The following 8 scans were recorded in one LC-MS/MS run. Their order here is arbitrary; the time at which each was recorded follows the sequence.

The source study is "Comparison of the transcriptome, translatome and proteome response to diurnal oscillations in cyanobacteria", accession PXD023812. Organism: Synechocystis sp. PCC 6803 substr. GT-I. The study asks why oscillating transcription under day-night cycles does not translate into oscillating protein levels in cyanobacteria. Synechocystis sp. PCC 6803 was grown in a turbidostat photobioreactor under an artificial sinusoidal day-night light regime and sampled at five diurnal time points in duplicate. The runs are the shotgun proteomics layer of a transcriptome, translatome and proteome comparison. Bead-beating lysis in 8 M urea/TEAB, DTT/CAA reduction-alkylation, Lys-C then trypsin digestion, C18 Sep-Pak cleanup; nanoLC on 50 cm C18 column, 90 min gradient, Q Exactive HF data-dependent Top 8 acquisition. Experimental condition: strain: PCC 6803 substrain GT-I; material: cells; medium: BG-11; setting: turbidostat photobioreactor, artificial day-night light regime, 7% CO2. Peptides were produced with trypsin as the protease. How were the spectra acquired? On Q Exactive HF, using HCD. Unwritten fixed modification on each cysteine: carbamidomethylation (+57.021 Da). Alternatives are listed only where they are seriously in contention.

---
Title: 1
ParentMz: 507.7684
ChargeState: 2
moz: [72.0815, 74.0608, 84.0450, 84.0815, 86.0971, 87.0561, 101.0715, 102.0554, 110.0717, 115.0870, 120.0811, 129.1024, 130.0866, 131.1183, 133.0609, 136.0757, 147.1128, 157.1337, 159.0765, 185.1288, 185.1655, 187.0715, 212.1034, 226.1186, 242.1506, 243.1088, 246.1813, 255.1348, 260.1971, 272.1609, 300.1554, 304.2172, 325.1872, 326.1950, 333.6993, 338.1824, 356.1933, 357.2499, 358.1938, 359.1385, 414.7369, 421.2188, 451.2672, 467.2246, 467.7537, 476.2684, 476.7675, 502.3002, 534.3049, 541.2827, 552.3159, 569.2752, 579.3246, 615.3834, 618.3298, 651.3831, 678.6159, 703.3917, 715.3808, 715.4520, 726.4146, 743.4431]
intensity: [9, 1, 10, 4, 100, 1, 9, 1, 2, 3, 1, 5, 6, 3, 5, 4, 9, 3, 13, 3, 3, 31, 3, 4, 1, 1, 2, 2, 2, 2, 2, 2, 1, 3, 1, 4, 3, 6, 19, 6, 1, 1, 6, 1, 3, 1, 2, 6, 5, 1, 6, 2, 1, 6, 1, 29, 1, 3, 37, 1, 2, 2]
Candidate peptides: {"DALPNM(+15.99)PIK": "99%"}
Annotation: 147.1128: y(1), 260.1971: y(2), 357.2499: y(3), 618.3298: y(5), 715.3808: y(6), 358.1938: y(6)²⁺, 414.7369: y(7)²⁺, 187.0715: b(2), 300.1554: b(3), 129.1024: y(1)-H2O, 130.0866: y(1)-NH3, 651.3831: y(6)-CH4SO, 326.1950: y(6)-CH4SO²⁺, 159.0765: a(2), 272.1609: a(3), 157.1337: int(AL-CO), 185.1288: int(AL), 212.1034: int(PN), 325.1872: int(LPN), 359.1385: int(PNM(+15.99)), 569.2752: int(PNM(+15.99)PI), 84.0815: Imm-K-NH3, 86.0971: Imm-L/I, 87.0561: Imm-N
Eluted at 31.9 min

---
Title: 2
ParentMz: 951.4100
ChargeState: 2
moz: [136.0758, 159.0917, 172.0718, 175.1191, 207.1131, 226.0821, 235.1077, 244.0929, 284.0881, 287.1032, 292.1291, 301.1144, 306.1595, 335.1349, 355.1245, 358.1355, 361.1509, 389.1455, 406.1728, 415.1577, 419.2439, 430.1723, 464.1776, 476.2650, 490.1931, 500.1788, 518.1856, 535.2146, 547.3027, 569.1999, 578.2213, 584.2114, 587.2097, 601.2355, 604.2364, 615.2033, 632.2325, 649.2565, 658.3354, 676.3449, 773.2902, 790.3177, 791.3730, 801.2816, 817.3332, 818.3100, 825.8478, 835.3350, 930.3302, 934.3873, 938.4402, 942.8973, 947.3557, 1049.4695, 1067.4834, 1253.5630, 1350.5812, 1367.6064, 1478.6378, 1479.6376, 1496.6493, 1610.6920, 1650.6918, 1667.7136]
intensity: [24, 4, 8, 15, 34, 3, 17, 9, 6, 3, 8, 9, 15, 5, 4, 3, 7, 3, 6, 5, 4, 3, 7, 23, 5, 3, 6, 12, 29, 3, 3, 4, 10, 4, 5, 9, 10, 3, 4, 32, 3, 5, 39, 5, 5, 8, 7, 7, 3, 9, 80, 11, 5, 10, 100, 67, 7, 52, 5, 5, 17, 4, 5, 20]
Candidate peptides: {"AYGNENWEFDEAGLMR": "99%"}
Annotation: 175.1191: y(1), 306.1595: y(2), 419.2439: y(3), 476.2650: y(4), 547.3027: y(5), 676.3449: y(6), 791.3730: y(7), 938.4402: y(8), 1067.4834: y(9), 1253.5630: y(10), 1367.6064: y(11), 1496.6493: y(12), 1610.6920: y(13), 1667.7136: y(14), 235.1077: b(2), 292.1291: b(3), 406.1728: b(4), 535.2146: b(5), 649.2565: b(6), 835.3350: b(7), 658.3354: y(6)-H2O, 1049.4695: y(9)-H2O, 1350.5812: y(11)-NH3, 1478.6378: y(12)-H2O, 1650.6918: y(14)-NH3, 825.8478: y(14)-NH3²⁺, 389.1455: b(4)-NH3, 518.1856: b(5)-NH3, 632.2325: b(6)-NH3, 817.3332: b(7)-H2O, 818.3100: b(7)-NH3, 947.3557: b(8)-NH3, 207.1131: a(2), 942.8973: parent-NH3²⁺, 172.0718: int(GN), 226.0821: int(NE-H2O), 244.0929: int(NE), 301.1144: int(GNE), 335.1349: int(YGN), 358.1355: int(NEN), 415.1577: int(GNEN), 430.1723: int(ENW), 464.1776: int(YGNE), 578.2213: int(WEFD), 136.0758: Imm-Y, 159.0917: Imm-W, 1479.6376: y(12)-H2O isotope
Eluted at 50.9 min

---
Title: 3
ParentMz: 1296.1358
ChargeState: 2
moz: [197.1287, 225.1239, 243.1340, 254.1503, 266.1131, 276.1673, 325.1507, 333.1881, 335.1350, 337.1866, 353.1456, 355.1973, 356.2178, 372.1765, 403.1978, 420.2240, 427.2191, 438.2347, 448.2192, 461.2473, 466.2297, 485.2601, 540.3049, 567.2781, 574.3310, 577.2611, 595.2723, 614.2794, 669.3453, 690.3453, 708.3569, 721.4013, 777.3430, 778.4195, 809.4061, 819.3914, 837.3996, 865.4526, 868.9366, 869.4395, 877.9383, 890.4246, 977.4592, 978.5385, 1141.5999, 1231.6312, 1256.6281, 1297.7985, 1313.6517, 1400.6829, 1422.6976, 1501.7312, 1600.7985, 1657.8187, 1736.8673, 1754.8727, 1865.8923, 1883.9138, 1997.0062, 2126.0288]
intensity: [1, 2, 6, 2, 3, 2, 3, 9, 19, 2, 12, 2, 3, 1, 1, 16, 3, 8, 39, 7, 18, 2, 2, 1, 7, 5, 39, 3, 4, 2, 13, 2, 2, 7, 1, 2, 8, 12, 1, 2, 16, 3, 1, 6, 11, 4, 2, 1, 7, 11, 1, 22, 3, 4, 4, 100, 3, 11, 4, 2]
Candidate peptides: {"(-17.03)-QGPSLELEPGVTSGDYLSGFLQGTR": "99%"}
Annotation: 276.1673: y(2), 333.1881: y(3), 461.2473: y(4), 574.3310: y(5), 721.4013: y(6), 778.4195: y(7), 865.4526: y(8), 978.5385: y(9), 1141.5999: y(10), 1256.6281: y(11), 1313.6517: y(12), 1400.6829: y(13), 1501.7312: y(14), 1600.7985: y(15), 1657.8187: y(16), 1754.8727: y(17), 877.9383: y(17)²⁺, 1883.9138: y(18), 1997.0062: y(19), 2126.0288: y(20), 266.1131: b(3), 353.1456: b(4), 466.2297: b(5), 595.2723: b(6), 708.3569: b(7), 837.3996: b(8), 1736.8673: y(17)-H2O, 868.9366: y(17)-H2O²⁺, 1865.8923: y(18)-H2O, 335.1350: b(4)-H2O, 448.2192: b(5)-H2O, 577.2611: b(6)-H2O, 690.3453: b(7)-H2O, 819.3914: b(8)-H2O, 325.1507: a(4), 438.2347: a(5), 567.2781: a(6), 809.4061: a(8), 225.1239: int(LE-H2O), 243.1340: int(LE), 254.1503: int(PGV), 355.1973: int(GPSL), 356.2178: int(LEL), 372.1765: int(ELE), 427.2191: int(PSLE), 485.2601: int(LELE), 540.3049: int(PSLEL), 669.3453: int(PSLELE), 869.4395: y(17)-H2O²⁺ isotope
Eluted at 73.6 min

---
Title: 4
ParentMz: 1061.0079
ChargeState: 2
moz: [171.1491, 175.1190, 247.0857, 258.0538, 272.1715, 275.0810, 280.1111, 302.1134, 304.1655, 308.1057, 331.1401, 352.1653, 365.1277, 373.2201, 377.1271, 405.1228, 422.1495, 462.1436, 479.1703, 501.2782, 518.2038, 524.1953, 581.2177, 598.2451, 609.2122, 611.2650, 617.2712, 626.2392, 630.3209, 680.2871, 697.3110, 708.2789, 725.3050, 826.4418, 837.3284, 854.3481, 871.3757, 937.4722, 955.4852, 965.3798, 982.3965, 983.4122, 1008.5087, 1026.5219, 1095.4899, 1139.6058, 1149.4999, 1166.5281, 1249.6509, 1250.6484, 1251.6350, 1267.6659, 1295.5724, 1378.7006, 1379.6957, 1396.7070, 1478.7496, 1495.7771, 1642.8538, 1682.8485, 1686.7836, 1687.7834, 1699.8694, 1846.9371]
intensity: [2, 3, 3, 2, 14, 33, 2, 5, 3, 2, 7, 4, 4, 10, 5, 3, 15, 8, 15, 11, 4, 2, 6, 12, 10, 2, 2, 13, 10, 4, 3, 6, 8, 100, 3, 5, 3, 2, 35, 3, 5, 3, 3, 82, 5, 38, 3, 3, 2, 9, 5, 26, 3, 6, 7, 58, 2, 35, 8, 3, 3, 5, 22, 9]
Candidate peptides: {"NCFGFVEQIAEPVEQTPR": "99%"}
Annotation: 175.1190: y(1), 272.1715: y(2), 373.2201: y(3), 501.2782: y(4), 630.3209: y(5), 826.4418: y(7), 955.4852: y(8), 1026.5219: y(9), 1139.6058: y(10), 1267.6659: y(11), 1396.7070: y(12), 1495.7771: y(13), 1642.8538: y(14), 1699.8694: y(15), 1846.9371: y(16), 275.0810: b(2), 422.1495: b(3), 479.1703: b(4), 626.2392: b(5), 725.3050: b(6), 854.3481: b(7), 1095.4899: b(9), 1166.5281: b(10), 1295.5724: b(11), 937.4722: y(8)-H2O, 1008.5087: y(9)-H2O, 1249.6509: y(11)-H2O, 1250.6484: y(11)-NH3, 1378.7006: y(12)-H2O, 1478.7496: y(13)-NH3, 1682.8485: y(15)-NH3, 258.0538: b(2)-NH3, 405.1228: b(3)-NH3, 462.1436: b(4)-NH3, 609.2122: b(5)-NH3, 708.2789: b(6)-NH3, 837.3284: b(7)-NH3, 965.3798: b(8)-NH3, 1149.4999: b(10)-NH3, 247.0857: a(2), 598.2451: a(5), 697.3110: a(6), 280.1111: int(CF-CO), 304.1655: int(GFV), 308.1057: int(CF), 352.1653: int(FGF), 365.1277: int(CFG), 1379.6957: y(12)-H2O isotope
Eluted at 53.7 min

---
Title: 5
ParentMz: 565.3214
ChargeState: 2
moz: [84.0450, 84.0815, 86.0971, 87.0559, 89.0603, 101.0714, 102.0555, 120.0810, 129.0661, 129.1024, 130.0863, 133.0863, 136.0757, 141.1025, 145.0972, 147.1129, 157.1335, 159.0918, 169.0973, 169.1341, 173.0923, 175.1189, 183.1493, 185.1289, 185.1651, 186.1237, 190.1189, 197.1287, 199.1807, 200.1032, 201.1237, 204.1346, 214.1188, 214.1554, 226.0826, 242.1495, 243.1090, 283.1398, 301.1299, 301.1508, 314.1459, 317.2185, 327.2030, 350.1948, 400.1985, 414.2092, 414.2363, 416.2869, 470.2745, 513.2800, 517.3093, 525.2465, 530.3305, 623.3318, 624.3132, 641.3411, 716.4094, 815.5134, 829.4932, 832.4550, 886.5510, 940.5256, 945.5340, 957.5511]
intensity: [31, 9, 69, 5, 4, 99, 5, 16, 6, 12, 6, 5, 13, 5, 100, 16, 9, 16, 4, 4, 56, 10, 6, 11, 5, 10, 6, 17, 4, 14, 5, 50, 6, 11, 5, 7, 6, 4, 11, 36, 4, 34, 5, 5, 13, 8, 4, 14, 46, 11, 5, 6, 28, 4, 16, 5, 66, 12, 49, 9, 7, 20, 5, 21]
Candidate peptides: {"TAQLWNVLGK": "99%"}
Annotation: 147.1129: y(1), 204.1346: y(2), 317.2185: y(3), 416.2869: y(4), 530.3305: y(5), 716.4094: y(6), 829.4932: y(7), 957.5511: y(8), 173.0923: b(2), 301.1508: b(3), 414.2363: b(4), 129.1024: y(1)-H2O, 130.0863: y(1)-NH3, 186.1237: y(2)-H2O, 350.1948: y(6)-NH3²⁺, 940.5256: y(8)-NH3, 283.1398: b(3)-H2O, 145.0972: a(2), 200.1032: int(AQ), 214.1188: int(NV), 214.1554: int(QL-CO), 242.1495: int(QL), 301.1299: int(WN), 327.2030: int(NVL), 400.1985: int(WNV), 513.2800: int(LWNV), 84.0450: Imm-Q-NH3, 84.0815: Imm-K-NH3, 86.0971: Imm-L/I, 87.0559: Imm-N, 101.0714: Imm-Q, 159.0918: Imm-W
Eluted at 48.5 min

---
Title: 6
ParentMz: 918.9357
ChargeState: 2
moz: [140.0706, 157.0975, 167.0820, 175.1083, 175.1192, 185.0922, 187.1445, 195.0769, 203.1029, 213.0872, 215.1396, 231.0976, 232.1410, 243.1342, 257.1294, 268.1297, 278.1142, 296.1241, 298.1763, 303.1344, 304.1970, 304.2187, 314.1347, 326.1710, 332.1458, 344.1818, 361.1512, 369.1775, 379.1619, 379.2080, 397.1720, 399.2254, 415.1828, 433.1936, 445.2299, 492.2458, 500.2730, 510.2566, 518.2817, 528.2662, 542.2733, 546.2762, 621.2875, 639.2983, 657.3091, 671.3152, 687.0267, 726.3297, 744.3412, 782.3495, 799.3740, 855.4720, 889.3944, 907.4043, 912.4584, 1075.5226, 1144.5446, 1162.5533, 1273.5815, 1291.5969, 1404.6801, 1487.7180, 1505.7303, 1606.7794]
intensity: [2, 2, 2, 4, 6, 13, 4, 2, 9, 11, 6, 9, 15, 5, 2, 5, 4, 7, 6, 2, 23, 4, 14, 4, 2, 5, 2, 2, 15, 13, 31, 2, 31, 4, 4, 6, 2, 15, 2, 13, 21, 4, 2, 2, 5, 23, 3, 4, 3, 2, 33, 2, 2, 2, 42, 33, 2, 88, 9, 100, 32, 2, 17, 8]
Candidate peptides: {"ETTTLESYLQEYFGR": "99%"}
Annotation: 175.1192: y(1), 232.1410: y(2), 379.2080: y(3), 542.2733: y(4), 671.3152: y(5), 799.3740: y(6), 912.4584: y(7), 1075.5226: y(8), 1162.5533: y(9), 1291.5969: y(10), 1404.6801: y(11), 1505.7303: y(12), 1606.7794: y(13), 231.0976: b(2), 332.1458: b(3), 433.1936: b(4), 546.2762: b(5), 782.3495: y(6)-NH3, 1144.5446: y(9)-H2O, 1273.5815: y(10)-H2O, 1487.7180: y(12)-H2O, 213.0872: b(2)-H2O, 314.1347: b(3)-H2O, 415.1828: b(4)-H2O, 528.2662: b(5)-H2O, 657.3091: b(6)-H2O, 744.3412: b(7)-H2O, 907.4043: b(8)-H2O, 203.1029: a(2), 518.2817: a(5), 187.1445: int(TL-CO), 215.1396: int(TL), 243.1342: int(LE), 326.1710: int(TLE-H2O), 344.1818: int(TLE), 445.2299: int(TTLE), 492.2458: int(SYLQ)
Eluted at 64.8 min

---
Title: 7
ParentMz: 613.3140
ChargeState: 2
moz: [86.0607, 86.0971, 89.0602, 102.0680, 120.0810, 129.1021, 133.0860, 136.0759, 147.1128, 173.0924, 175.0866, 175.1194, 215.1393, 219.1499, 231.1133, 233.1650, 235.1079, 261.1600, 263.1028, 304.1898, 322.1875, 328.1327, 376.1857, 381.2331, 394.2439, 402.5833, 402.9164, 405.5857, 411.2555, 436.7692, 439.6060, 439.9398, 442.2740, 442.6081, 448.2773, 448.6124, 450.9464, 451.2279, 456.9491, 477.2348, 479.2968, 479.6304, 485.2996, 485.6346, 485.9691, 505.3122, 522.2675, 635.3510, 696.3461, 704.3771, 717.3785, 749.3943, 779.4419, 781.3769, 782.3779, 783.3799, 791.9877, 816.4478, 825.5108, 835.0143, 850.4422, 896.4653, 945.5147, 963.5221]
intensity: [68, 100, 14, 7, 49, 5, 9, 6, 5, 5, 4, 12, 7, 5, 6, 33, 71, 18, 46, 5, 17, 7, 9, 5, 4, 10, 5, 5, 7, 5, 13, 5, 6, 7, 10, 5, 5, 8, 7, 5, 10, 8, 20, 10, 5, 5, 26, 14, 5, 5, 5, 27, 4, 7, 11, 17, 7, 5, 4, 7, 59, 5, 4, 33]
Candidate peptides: {"DFLTNLAEFR": "99%"}
Annotation: 175.1194: y(1), 322.1875: y(2), 451.2279: y(3), 522.2675: y(4), 635.3510: y(5), 749.3943: y(6), 850.4422: y(7), 963.5221: y(8), 263.1028: b(2), 376.1857: b(3), 477.2348: b(4), 945.5147: y(8)-H2O, 235.1079: a(2), 215.1393: int(LT), 233.1650: int(FL-CO), 261.1600: int(FL), 86.0971: Imm-L/I, 120.0810: Imm-F
Eluted at 63.0 min

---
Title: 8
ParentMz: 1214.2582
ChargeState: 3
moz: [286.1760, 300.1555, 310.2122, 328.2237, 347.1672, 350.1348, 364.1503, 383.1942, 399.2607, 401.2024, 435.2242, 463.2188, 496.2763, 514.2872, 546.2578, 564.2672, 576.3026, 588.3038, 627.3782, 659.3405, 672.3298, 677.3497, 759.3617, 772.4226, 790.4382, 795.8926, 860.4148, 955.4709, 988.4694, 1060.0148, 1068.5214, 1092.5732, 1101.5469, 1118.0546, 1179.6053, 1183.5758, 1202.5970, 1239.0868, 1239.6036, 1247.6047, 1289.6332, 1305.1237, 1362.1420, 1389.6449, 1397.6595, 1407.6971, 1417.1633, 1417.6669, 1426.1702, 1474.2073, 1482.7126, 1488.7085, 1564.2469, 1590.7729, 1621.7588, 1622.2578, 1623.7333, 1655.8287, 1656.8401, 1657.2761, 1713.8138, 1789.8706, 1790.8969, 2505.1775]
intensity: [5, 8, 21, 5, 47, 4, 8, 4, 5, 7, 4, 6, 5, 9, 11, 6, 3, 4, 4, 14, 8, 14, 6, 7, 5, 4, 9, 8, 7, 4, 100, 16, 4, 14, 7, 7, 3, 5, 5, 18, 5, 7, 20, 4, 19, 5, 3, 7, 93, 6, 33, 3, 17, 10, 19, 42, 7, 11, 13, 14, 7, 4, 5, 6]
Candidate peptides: {"LTLADYLGANDQMVPERYPGFSTLQTSPLDGDR": "99%"}
Annotation: 347.1672: y(3), 672.3298: y(6), 759.3617: y(7), 860.4148: y(8), 988.4694: y(9), 1101.5469: y(10), 1202.5970: y(11), 1289.6332: y(12), 1590.7729: y(15), 795.8926: y(15)²⁺, 955.4709: y(17)²⁺, 1068.5214: y(19)²⁺, 1118.0546: y(20)²⁺, 1183.5758: y(21)²⁺, 1247.6047: y(22)²⁺, 1305.1237: y(23)²⁺, 1362.1420: y(24)²⁺, 1397.6595: y(25)²⁺, 1426.1702: y(26)²⁺, 1482.7126: y(27)²⁺, 1564.2469: y(28)²⁺, 1621.7588: y(29)²⁺, 1657.2761: y(30)²⁺, 1713.8138: y(31)²⁺, 328.2237: b(3), 399.2607: b(4), 514.2872: b(5), 677.3497: b(6), 790.4382: b(7), 1060.0148: y(19)-NH3²⁺, 1239.0868: y(22)-NH3²⁺, 1417.1633: y(26)-H2O²⁺, 1417.6669: y(26)-NH3²⁺, 1474.2073: y(27)-NH3²⁺, 310.2122: b(3)-H2O, 496.2763: b(5)-H2O, 659.3405: b(6)-H2O, 772.4226: b(7)-H2O, 1389.6449: b(13)-NH3, 1488.7085: b(14)-NH3, 286.1760: int(TLA), 300.1555: int(LAD), 350.1348: int(ADY), 383.1942: int(PLDG), 401.2024: int(TLAD), 463.2188: int(LADY), 1622.2578: y(29)²⁺ isotope
Eluted at 61.7 min